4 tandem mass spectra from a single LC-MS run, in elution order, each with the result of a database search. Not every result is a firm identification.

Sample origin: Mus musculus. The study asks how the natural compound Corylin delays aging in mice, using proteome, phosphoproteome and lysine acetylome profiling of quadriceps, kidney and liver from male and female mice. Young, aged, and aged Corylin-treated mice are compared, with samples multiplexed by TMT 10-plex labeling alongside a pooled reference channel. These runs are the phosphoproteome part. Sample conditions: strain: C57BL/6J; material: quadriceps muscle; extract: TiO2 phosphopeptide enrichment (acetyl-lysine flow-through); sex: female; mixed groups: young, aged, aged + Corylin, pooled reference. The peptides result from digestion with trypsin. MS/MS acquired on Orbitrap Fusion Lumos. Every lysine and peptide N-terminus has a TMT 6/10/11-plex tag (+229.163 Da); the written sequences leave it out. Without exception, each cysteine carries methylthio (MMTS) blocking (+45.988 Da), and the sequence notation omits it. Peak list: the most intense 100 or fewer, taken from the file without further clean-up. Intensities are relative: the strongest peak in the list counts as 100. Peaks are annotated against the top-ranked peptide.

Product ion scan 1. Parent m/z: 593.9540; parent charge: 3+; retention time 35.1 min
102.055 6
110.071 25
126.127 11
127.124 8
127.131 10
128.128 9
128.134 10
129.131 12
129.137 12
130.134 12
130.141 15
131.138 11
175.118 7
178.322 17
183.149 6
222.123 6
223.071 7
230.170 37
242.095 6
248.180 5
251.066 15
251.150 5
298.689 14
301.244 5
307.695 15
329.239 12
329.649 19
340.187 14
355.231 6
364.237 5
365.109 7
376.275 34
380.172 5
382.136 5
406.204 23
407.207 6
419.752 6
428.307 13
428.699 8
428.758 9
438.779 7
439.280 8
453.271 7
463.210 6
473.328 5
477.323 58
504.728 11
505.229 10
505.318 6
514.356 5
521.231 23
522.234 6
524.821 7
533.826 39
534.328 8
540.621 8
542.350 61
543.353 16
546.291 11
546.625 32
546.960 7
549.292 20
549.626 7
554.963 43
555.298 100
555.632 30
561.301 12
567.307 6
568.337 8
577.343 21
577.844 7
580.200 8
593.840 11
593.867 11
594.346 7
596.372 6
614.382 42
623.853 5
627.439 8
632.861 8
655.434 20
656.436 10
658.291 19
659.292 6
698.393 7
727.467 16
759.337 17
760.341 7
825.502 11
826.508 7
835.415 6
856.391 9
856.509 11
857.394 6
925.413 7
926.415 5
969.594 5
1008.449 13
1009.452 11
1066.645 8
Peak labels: 175.118 y1, 406.204 y4, 521.231 y5, 658.291 y6, 329.649 y6(2+), 759.337 y7, 380.172 y7(2+), 856.391 y8, 428.699 y8(2+), 329.239 b1, 428.307 b2, 542.350 b3, 655.434 b4, 925.413 y9-98, 463.210 y9-98(2+), 825.502 b6-98, 301.244 a1, 514.356 a3, 627.439 a4, 382.136 internal ITS(+79.97), 110.071 imm. H, 230.170 tag ion, 126.127 reporter, 127.124 reporter, 127.131 reporter, 128.128 reporter, 128.134 reporter, 129.131 reporter, 129.137 reporter, 130.134 reporter, 130.141 reporter, 131.138 reporter, 407.207 y4+i, 522.234 y5+i, 543.353 b3+i, 656.436 b4+i, 659.292 y6+i, 760.341 y7+i, 826.508 b6-98+i, 857.394 y8+i, 926.415 y9-98+i
Match: VVNITS(+79.97)PTHDGSSR isolated at M+1, 95%
Calculated mass: 1777.8563 Da; Intensity explained: 39%; Order not fixed by the main ion series: T5-S6, G11-S13

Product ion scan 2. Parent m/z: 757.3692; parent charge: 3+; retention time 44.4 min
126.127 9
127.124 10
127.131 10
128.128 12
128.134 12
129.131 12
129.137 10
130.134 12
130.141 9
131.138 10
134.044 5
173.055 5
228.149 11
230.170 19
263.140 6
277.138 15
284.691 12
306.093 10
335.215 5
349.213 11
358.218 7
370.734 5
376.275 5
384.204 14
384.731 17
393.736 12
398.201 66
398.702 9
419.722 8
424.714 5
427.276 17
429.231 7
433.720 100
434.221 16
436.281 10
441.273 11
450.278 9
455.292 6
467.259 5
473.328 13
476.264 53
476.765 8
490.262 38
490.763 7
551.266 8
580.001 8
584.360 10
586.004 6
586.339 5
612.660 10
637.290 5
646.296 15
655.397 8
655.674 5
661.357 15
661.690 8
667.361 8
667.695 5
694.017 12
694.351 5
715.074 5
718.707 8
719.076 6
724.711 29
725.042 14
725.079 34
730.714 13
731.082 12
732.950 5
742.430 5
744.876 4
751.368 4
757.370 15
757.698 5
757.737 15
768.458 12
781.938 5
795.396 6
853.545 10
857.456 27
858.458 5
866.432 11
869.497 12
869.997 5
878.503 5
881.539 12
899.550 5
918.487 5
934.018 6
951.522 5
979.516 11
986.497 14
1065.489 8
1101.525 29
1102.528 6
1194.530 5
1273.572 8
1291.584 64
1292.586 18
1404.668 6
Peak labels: 134.044 y1, 306.093 y3, 1065.489 y8, 1194.530 y9, 1291.584 y10, 646.296 y10(2+), 1404.668 y11, 277.138 b2(2+), 795.396 b4, 398.201 b4(2+), 866.432 b5, 433.720 b5(2+), 979.516 b6, 490.262 b6(2+), 781.938 b9(2+), 918.487 b12(2+), 173.055 y2-18, 1273.572 y10-18, 637.290 y10-18(2+), 455.292 b2-98, 228.149 b2-98(2+), 284.691 b3-98(2+), 349.213 b4-98(2+), 768.458 b5-98, 384.731 b5-98(2+), 424.714 b5-18(2+), 881.539 b6-98, 441.273 b6-98(2+), 732.950 b9-98(2+), 869.497 b12-98(2+), 934.018 b13-98(2+), 951.522 a6, 724.711 prec-98(3+), 751.368 prec-18(3+), 757.370 prec(3+), 584.360 internal PEK, 655.397 internal PEKA, 742.430 internal PEKAS, 857.456 internal PEKASD, 230.170 tag ion, 126.127 reporter, 127.124 reporter, 127.131 reporter, 128.128 reporter, 128.134 reporter, 129.131 reporter, 129.137 reporter, 130.134 reporter, 130.141 reporter, 131.138 reporter, 398.702 b4(2+)+i, 434.221 b5(2+)+i, 490.763 b6(2+)+i, 725.042 prec-98(3+)+i, 757.698 prec(3+)+i, 858.458 internal PEKASD+i, 869.997 b12-98(2+)+i, 1292.586 y10+i
Match: RS(+79.97)LEAIPEKASDEN(+0.98)GD, 90%
Calculated mass: 2269.0881 Da; Intensity explained: 65%; Order not fixed by the main ion series: R1-S2, L3-E4, A10-D12, N14-G15

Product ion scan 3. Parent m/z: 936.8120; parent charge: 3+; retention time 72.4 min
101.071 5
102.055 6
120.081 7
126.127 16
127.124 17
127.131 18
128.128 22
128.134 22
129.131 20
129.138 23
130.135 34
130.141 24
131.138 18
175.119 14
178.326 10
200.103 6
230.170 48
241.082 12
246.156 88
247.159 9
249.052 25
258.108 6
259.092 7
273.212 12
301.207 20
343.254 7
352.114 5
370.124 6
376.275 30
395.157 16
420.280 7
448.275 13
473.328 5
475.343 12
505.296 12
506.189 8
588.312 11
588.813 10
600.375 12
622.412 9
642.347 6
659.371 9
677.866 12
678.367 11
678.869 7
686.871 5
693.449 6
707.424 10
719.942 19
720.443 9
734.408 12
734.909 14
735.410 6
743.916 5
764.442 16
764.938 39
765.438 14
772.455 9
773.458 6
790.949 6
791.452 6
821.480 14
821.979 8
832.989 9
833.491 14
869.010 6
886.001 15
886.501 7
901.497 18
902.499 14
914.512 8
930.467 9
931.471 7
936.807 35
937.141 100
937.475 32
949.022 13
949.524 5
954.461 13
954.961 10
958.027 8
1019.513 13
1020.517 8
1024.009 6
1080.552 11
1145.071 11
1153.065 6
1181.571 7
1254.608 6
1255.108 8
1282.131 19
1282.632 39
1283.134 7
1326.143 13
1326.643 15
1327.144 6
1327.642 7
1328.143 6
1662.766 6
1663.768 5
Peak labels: 175.119 y1, 246.156 y2, 1019.513 y9, 588.312 y10(2+), 301.207 b1, 448.275 b2, 505.296 b3, 659.371 b5, 772.455 b6, 901.497 b7, 273.212 a1, 420.280 a2, 930.467 prec-18(3+), 102.055 imm. E, 120.081 imm. F, 230.170 tag ion, 126.127 reporter, 127.124 reporter, 127.131 reporter, 128.128 reporter, 128.134 reporter, 129.131 reporter, 129.138 reporter, 130.135 reporter, 130.141 reporter, 131.138 reporter, 247.159 y2+i, 588.813 y10(2+)+i, 773.458 b6+i, 902.499 b7+i, 1020.517 y9+i
Match: AFGPGLEPTGCIVDRPAEFTIDAR isolated at M+1, 99%
Calculated mass: 2806.3985 Da; Intensity explained: 39%; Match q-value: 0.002; Order not fixed by the main ion series: P4-G5, P8-D14, P16-D22

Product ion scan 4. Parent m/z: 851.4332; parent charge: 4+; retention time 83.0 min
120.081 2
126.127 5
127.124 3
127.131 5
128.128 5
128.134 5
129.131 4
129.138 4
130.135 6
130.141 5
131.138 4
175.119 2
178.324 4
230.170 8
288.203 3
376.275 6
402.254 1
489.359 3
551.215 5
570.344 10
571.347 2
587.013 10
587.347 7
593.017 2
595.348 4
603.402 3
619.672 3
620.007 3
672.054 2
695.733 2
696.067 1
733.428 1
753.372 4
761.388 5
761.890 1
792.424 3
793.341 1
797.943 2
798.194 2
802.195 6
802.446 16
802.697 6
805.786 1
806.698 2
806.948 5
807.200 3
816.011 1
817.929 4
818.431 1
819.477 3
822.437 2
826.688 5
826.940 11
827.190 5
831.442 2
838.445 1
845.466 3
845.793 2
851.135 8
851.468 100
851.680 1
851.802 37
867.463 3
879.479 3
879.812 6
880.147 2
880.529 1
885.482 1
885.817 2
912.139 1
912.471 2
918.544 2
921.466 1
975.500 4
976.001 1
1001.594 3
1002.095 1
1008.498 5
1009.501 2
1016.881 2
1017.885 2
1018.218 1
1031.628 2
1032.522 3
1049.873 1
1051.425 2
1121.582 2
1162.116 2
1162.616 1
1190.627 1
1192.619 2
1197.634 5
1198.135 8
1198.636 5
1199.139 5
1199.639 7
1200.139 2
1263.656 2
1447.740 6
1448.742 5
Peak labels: 175.119 y1, 288.203 y2, 792.424 y6, 921.466 y7, 1008.498 y8, 1121.582 y9, 1192.619 y10, 1263.656 y11, 1447.740 y13, 912.139 y22(3+), 402.254 b2, 570.344 b4-98, 885.482 b12-18(2+), 826.688 prec-98(4+), 120.081 imm. F, 230.170 tag ion, 126.127 reporter, 127.124 reporter, 127.131 reporter, 128.128 reporter, 128.134 reporter, 129.131 reporter, 129.138 reporter, 130.135 reporter, 130.141 reporter, 131.138 reporter, 571.347 b4-98+i, 826.940 prec-98(4+)+i, 827.190 prec-98(4+)+2i, 912.471 y22(3+)+i, 1009.501 y8+i, 1448.742 y13+i
Match: TAVS(+79.97)PPSRDKLPS(+79.97)PSAALSEFVEELR isolated at M+1, 60%; alternatively TAVS(+79.97)PPS(+79.97)RDKLPSPSAALSEFVEELR isolated at M+1, 35%
Positional isomers that this scan does not fully resolve.